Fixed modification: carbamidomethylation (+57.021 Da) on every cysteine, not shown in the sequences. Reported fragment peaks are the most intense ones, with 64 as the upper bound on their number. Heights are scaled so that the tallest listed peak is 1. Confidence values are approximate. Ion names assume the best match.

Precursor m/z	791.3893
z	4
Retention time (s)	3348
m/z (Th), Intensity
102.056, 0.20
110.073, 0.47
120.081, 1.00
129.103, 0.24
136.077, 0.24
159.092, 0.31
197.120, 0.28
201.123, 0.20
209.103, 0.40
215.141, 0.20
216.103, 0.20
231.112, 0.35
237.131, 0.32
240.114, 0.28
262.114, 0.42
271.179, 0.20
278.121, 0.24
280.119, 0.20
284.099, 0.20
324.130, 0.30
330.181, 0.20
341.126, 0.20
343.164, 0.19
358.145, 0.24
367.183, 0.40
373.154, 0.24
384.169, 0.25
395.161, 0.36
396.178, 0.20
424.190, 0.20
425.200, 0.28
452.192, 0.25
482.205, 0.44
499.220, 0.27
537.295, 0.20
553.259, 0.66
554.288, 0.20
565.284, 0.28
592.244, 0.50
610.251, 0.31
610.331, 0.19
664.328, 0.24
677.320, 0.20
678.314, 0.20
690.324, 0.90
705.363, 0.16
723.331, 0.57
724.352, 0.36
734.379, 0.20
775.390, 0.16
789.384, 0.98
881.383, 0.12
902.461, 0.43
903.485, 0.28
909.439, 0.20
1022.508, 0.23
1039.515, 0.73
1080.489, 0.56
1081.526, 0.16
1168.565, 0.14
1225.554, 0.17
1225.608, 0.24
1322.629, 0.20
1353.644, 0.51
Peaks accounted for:
* 102.056 = Imm-E
* 110.073 = Imm-H
* 120.081 = Imm-F
* 159.092 = Imm-W
* 209.103 = int AH
* 324.130 = int DAH
* 395.161 = b4
* 424.190 = int AHSQ
* 482.205 = b5
* 553.259 = y4
* 565.284 = y15+++
* 592.244 = b6-H2O
* 610.251 = b6
* 677.320 = y12++
* 690.324 = y5
* 723.331 = b7
* 789.384 = y6
* 902.461 = y7
* 909.439 = b8
* 1022.508 = y8-NH3
* 1039.515 = y8
* 1080.489 = b10
* 1168.565 = y9
* 1225.608 = y10
* 1322.629 = b12
* 1353.644 = y12
Interpretation: ADAHSQIWNGLEFNLLGAGEHLVHACFR
Confidence in the match: 99%
Chemical formula: C141H208N42O40S; Share of listed intensity explained: 56%; Bonds covered: 16 of 27; Organism: Oryctolagus cuniculus; Stretches of unproven order: A1-H4, N9-G10, L11-E12, N14-L16, G17-A18, A25-R28

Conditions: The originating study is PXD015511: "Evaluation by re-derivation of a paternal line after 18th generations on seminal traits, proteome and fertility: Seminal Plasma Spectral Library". The sample was obtained from Oryctolagus cuniculus. Pooled seminal plasma was resolved by 1D SDS-PAGE into 5 slices, in-gel trypsin digested, and analysed by nano-LC (C18, 30 min gradient) on a TripleTOF 5600 in data-dependent acquisition for a spectral library. Conditions of this sample: strain: paternal line R; material: seminal plasma; extract: 1D SDS-PAGE gel slices, in-gel trypsin digest. Digest: trypsin. Acquired on TripleTOF 5600.